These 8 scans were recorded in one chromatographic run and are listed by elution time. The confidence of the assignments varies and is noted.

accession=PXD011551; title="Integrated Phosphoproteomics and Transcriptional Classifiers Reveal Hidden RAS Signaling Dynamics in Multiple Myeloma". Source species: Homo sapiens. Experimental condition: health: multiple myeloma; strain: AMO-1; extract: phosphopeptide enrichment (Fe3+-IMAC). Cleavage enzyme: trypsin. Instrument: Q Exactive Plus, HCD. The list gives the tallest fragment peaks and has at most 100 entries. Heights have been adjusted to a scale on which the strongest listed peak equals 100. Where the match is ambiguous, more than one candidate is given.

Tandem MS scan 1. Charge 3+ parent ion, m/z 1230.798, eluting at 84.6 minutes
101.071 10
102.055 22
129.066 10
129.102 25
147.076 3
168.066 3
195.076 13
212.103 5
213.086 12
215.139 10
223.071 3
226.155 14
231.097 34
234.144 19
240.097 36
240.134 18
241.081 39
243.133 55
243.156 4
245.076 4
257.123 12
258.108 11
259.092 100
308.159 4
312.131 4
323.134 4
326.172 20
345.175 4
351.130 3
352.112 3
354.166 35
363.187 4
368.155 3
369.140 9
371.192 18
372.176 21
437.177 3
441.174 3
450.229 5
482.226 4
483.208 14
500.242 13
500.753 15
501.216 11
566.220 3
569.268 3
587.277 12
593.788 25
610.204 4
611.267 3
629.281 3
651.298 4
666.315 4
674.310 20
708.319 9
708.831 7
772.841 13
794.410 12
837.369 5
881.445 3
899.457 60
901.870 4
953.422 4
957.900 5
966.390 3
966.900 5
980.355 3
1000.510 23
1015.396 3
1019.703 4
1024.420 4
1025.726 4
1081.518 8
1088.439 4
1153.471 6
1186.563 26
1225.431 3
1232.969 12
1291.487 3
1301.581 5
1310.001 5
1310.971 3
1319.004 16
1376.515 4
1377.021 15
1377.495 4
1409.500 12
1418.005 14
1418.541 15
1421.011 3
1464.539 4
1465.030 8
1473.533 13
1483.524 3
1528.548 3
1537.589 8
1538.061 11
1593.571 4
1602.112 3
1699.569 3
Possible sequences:
- EELEQQT[Phospho]DGDC[Carbamidomethyl]EEDEEEENDGETPKSSHEKS selected as M+1 [high]
Modified residues: phosphorylation on T7 and carbamidomethylation on C11
Calculated mass: 3688.3640 Da
Protein's organism: Homo sapiens
Neutral mass: 3689.372 Da (M+1 peak)
Residues whose order the peaks leave open: Q6-T7, G9-D10, C11-E12, E13-D14, G21-E22, P24-K25, K30-S31
Assignments: [(101.07, "imm(Q)"), (102.06, "a1"), (215.14, "int(EL-CO)"), (226.16, "int(PK)"), (231.10, "a2"), (234.14, "y2"), (240.10, "int(EQ-H2O)"), (241.08, "b2-H2O"), (243.13, "int(EL)"), (245.08, "int(ED)"), (257.12, "int(QQ)"), (258.11, "int(EQ)"), (259.09, "b2"), (312.13, "int(SSH)"), (345.18, "y3-H2O"), (354.17, "b3-H2O"), (363.19, "y3"), (371.19, "int(LEQ)"), (372.18, "b3"), (441.17, "int(SSHE)"), (450.23, "y8++"), (482.23, "y4-H2O"), (483.21, "b4-H2O"), (500.24, "y4"), (500.75, "y9++"), (501.22, "b4"), (569.27, "y5-H2O"), (587.28, "y5"), (593.79, "y11++"), (611.27, "b5-H2O"), (629.28, "b5"), (651.30, "y12++"), (666.32, "int(PKSSHE)"), (674.31, "y6"), (708.32, "y13++"), (772.84, "y14++"), (837.37, "y15++"), (881.45, "y8-H2O"), (899.46, "y8"), (901.87, "y16++"), (957.90, "y17-NH3++"), (966.39, "y17++"), (966.90, "y17++ isotope"), (1000.51, "y9"), (1015.40, "y18-NH3++"), (1088.44, "y19++"), (1186.56, "y11"), (1225.43, "b10"), (1232.97, "y21++"), (1301.58, "y12"), (1310.00, "y23-H2O++"), (1319.00, "y23++"), (1376.52, "y24++"), (1377.02, "y24++ isotope")]

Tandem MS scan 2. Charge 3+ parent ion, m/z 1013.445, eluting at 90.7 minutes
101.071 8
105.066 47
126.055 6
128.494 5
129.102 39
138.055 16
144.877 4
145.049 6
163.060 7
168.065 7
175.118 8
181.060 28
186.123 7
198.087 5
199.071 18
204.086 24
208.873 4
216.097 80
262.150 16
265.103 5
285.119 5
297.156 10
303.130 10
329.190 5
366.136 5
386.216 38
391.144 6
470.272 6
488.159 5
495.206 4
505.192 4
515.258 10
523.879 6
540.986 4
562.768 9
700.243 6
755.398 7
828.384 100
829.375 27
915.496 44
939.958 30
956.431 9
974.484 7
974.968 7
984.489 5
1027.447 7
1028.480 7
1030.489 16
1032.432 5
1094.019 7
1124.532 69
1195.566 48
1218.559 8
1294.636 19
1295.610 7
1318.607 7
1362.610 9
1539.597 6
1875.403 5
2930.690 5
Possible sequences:
- SQSSDTEQQS[Phospho]PTSGGGKVAPAQPSEEGPGR selected as M+2 [fairly high]
Modified residues: phosphorylation on S10
Calculated mass: 3035.3105 Da
Protein's organism: Homo sapiens
Neutral mass: 3037.313 Da (M+2 peak)
Residues whose order the peaks leave open: S1-Q2, S4-D5, T6-S10, P11-K17, P20-A21, P23-E25, P28-G29
Assignments: [(101.07, "imm(Q)"), (175.12, "y1"), (186.12, "int(GK)"), (198.09, "b2-H2O"), (199.07, "b2-NH3"), (216.10, "b2"), (285.12, "b3-H2O"), (297.16, "int(PAQ)"), (303.13, "b3"), (329.19, "y3"), (386.22, "y4"), (391.14, "int(SSDT)"), (488.16, "b5-NH3"), (505.19, "b5"), (515.26, "y5"), (562.77, "y11++"), (828.38, "y8"), (939.96, "y20++"), (956.43, "y9"), (974.48, "y21-H3PO4++"), (1032.43, "b21-NH3++"), (1124.53, "y11"), (1195.57, "y12"), (1294.64, "y13"), (1318.61, "y27-H3PO4++")]

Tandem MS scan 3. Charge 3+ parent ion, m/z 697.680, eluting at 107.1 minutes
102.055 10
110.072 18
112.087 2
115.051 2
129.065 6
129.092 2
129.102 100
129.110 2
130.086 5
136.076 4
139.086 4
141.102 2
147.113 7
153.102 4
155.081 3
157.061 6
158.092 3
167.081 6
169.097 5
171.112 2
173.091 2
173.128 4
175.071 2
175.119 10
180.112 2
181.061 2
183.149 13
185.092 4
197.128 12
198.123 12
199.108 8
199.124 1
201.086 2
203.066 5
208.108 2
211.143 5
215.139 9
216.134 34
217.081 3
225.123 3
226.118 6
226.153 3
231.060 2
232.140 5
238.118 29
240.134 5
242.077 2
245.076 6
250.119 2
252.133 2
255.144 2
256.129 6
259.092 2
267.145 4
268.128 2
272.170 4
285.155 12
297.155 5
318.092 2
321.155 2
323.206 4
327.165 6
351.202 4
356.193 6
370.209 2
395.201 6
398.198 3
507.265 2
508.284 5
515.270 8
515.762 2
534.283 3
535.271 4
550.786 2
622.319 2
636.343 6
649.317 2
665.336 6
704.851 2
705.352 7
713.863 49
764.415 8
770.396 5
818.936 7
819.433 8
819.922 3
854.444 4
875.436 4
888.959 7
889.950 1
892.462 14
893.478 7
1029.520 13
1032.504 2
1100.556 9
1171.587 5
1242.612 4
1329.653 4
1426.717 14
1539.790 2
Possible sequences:
- SKS[Phospho]APLPSAAAHQQQLYGR selected as M+1 [high]
Modified residues: phosphorylation on S3
Calculated mass: 2089.0106 Da
Protein's organism: Homo sapiens
Neutral mass: 2090.018 Da (M+1 peak)
Residues whose order the peaks leave open: S1-K2
Assignments: [(110.07, "imm(H)"), (112.09, "imm(R-NH3)"), (136.08, "imm(Y)"), (141.10, "int(AP-CO)"), (158.09, "y1-NH3"), (167.08, "int(PS-H2O)"), (169.10, "int(AP)"), (175.12, "y1"), (183.15, "int(PL-CO)"), (185.09, "int(PS)"), (198.12, "b2-H2O"), (199.11, "b2-NH3"), (199.12, "b2-H2O isotope"), (211.14, "int(PL)"), (216.13, "b2"), (232.14, "y2"), (238.12, "int(PSA-H2O)"), (256.13, "int(PSA)"), (285.16, "b3-H3PO4"), (327.17, "int(PSAA)"), (356.19, "b4-H3PO4"), (370.21, "int(QQL)"), (395.20, "y3"), (508.28, "y4"), (515.27, "y8++"), (550.79, "y9++"), (636.34, "y5"), (665.34, "y12++"), (704.85, "y13-H2O++"), (705.35, "y13-NH3++"), (713.86, "y13++"), (764.42, "y6"), (770.40, "y14++"), (818.94, "y15++"), (819.43, "y15++ isotope"), (854.44, "y16++"), (875.44, "y7-NH3"), (888.96, "y17-H3PO4++"), (892.46, "y7"), (1029.52, "y8"), (1100.56, "y9"), (1171.59, "y10"), (1242.61, "y11"), (1329.65, "y12"), (1426.72, "y13"), (1539.79, "y14")]

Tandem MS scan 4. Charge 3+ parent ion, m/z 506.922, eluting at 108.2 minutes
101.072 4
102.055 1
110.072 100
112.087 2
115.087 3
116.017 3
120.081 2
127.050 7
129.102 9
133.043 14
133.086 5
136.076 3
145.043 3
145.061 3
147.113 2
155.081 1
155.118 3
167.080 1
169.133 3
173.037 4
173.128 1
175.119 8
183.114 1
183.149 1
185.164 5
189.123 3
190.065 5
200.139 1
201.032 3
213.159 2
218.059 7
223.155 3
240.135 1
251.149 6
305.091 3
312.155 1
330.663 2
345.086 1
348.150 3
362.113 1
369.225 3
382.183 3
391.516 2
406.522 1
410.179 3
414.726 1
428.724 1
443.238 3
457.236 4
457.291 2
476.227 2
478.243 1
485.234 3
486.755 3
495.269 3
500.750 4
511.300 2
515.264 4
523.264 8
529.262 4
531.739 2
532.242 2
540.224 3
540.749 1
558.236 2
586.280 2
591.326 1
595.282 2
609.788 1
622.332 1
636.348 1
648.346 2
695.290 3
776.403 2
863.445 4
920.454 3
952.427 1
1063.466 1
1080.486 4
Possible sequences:
- C[Carbamidomethyl]GSGPVHISGQHLVA [medium]
Neutral mass: 1517.744 Da
Assignments: [(101.07, "imm(Q)"), (110.07, "imm(H)"), (127.05, "int(GS-H2O)"), (133.04, "a1"), (145.06, "int(GS)"), (155.08, "int(GP)"), (185.16, "int(LV-CO)"), (189.12, "y2"), (190.07, "a2"), (213.16, "int(LV)"), (218.06, "b2"), (223.16, "int(HI-CO)"), (251.15, "int(HI)"), (305.09, "b3"), (348.15, "b7++"), (362.11, "b4"), (410.18, "int(SGQH)"), (531.74, "b11-H2O++"), (532.24, "b11-H2O++ isotope"), (540.22, "b6-H2O"), (540.75, "b11++"), (558.24, "b6"), (591.33, "int(PVHISG)"), (695.29, "b7"), (952.43, "b10"), (1063.47, "b11-NH3"), (1080.49, "b11")]

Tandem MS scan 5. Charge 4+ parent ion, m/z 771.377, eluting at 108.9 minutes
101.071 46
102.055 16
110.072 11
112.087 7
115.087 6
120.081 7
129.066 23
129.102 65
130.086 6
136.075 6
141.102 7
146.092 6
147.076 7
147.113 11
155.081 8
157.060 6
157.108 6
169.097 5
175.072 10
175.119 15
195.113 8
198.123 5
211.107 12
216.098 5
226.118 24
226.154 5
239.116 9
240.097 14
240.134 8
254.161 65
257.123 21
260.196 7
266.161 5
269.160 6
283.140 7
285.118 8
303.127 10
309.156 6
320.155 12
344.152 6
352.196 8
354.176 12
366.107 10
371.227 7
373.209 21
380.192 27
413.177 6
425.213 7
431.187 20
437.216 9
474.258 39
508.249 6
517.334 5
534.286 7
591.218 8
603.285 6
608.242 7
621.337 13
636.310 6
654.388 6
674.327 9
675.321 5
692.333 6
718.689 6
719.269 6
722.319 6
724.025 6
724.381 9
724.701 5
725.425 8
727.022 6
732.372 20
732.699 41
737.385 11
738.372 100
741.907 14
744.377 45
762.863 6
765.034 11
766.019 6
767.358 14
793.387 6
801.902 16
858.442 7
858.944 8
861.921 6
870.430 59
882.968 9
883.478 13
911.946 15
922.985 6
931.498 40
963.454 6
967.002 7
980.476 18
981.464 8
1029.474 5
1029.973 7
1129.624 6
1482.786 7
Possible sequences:
- SSQQPST[Phospho]PQQAPPGQPQQGTFVAHKEIK selected as M+1 [medium]
- SSQQPS[Phospho]TPQQAPPGQPQQGTFVAHKEIK selected as M+1 [very low]
Protein's organism: Homo sapiens
Neutral mass: 3081.479 Da (M+1 peak)
Assignments under the best match: [(101.07, "imm(Q)"), (102.06, "imm(E)"), (110.07, "imm(H)"), (120.08, "imm(F)"), (129.10, "y1-H2O"), (130.09, "y1-NH3"), (147.08, "a2"), (147.11, "y1"), (157.06, "b2-H2O"), (175.07, "b2"), (260.20, "y2"), (285.12, "b3-H2O"), (303.13, "b3"), (371.23, "y3-H2O"), (413.18, "b4-H2O"), (431.19, "b4"), (517.33, "y4"), (621.34, "y17+++"), (654.39, "y5"), (725.43, "y6"), (741.91, "y13++"), (882.97, "y16++"), (922.99, "y17-NH3++"), (931.50, "y17++"), (967.00, "y18++"), (1129.62, "y10"), (1482.79, "y13")]

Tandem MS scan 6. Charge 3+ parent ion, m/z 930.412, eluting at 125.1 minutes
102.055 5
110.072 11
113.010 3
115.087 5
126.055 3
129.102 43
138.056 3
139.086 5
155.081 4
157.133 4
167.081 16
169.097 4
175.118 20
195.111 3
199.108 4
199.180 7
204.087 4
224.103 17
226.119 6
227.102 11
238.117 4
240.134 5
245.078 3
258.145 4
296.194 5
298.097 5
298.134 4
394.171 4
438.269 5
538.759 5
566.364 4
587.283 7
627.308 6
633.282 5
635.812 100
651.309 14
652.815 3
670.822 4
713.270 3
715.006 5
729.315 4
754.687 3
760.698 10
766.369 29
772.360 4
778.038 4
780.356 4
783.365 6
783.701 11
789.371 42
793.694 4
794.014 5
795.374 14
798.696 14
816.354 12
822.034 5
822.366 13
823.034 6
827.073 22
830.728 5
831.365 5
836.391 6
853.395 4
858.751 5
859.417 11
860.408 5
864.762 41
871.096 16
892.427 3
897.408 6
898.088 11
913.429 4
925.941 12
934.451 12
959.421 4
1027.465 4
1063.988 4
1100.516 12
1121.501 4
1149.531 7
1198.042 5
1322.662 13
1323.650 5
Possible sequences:
- IIS[Phospho]PGSSTPSSTRS[Phospho]PPPGRDESYPR selected as M+1 [low]
- IIS[Phospho]PGSSTPS[Phospho]STRSPPPGRDESYPR selected as M+1 [very low]
- IIS[Phospho]PGSSTPSS[Phospho]TRSPPPGRDESYPR selected as M+1 [very low]
Neutral mass: 2788.214 Da (M+1 peak)
Assignments under the best match: [(102.06, "imm(E)"), (175.12, "y1"), (199.18, "a2"), (296.19, "b3-H3PO4"), (394.17, "b3"), (538.76, "y9++"), (587.28, "y10++"), (635.81, "y11++"), (651.31, "y5"), (934.45, "y17-H3PO4++"), (1100.52, "y21-H3PO4++"), (1198.04, "y22++")]

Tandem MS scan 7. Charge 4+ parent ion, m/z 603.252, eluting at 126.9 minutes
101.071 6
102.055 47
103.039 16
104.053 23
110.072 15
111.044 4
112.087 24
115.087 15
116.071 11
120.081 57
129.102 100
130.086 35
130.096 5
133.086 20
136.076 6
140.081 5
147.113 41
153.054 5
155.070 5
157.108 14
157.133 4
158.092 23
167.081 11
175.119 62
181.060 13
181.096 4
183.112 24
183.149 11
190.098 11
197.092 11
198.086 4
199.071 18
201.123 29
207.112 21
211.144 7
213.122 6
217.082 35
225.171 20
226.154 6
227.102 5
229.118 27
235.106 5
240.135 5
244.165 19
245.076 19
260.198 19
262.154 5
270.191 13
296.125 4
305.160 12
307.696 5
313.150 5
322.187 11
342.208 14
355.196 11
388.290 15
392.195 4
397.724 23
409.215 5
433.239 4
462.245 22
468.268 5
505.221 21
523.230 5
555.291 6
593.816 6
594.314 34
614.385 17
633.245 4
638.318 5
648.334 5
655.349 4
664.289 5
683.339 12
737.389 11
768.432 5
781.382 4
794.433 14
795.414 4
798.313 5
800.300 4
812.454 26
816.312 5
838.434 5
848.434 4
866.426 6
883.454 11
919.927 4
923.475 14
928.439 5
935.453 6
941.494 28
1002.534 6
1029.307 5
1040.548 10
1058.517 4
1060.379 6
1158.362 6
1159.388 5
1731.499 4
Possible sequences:
- IDENS[Phospho]DKEMEVEES[Phospho]PEKIK selected as M+1 [high]
Modified residues: phosphorylation on S5 and phosphorylation on S14
Calculated mass: 2407.9743 Da
Protein's organism: Homo sapiens
Neutral mass: 2408.979 Da (M+1 peak)
Residues whose order the peaks leave open: I1-D2, E3-E13, P15-E16
Assignments: [(102.06, "imm(E)"), (104.05, "imm(M)"), (129.10, "y1-H2O"), (130.09, "y1-NH3"), (147.11, "y1"), (201.12, "a2"), (229.12, "b2"), (260.20, "y2"), (307.70, "y5++"), (342.21, "y6-H3PO4++"), (355.20, "int(PEK)"), (388.29, "y3"), (614.39, "y5"), (781.38, "y6"), (812.45, "y7-H3PO4"), (941.49, "y8-H3PO4")]

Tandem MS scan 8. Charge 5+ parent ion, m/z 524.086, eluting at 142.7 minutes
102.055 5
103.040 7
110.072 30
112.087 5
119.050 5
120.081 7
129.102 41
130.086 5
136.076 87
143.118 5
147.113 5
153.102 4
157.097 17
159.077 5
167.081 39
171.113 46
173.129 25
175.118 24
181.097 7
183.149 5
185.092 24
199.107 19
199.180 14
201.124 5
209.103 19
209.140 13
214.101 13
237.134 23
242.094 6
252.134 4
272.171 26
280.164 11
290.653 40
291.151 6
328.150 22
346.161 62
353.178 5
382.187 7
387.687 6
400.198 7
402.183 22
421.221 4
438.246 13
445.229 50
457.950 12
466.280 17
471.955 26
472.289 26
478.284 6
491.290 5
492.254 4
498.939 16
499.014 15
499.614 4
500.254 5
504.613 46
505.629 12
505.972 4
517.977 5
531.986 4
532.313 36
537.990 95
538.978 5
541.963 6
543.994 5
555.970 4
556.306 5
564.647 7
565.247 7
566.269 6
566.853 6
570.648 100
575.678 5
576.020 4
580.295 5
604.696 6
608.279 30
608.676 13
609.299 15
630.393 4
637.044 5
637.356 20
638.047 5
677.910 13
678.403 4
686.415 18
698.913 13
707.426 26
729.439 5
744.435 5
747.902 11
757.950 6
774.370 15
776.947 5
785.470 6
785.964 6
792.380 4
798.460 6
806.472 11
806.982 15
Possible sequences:
- AHHVYPSLPTPLLRPSRRPS[Phospho]PR selected as M+2 [medium]
- AHHVYPSLPTPLLRPS[Phospho]RRPSPR selected as M+2 [very low]
Protein's organism: Homo sapiens
Neutral mass: 2615.394 Da (M+2 peak)
Assignments under the best match: [(110.07, "imm(H)"), (112.09, "imm(R-NH3)"), (136.08, "imm(Y)"), (175.12, "y1"), (209.10, "b2"), (272.17, "y2"), (328.15, "b3-H2O"), (346.16, "b3"), (353.18, "b6++"), (387.69, "b7-H2O++"), (400.20, "int(HVY)"), (438.25, "y4-H3PO4"), (445.23, "b4"), (504.61, "y12+++"), (570.65, "y14+++"), (637.36, "y16+++"), (707.43, "y12-H3PO4++"), (747.90, "y12-NH3++"), (757.95, "y13-H3PO4++"), (774.37, "b7-H2O"), (792.38, "b7"), (806.47, "y14-H3PO4++")]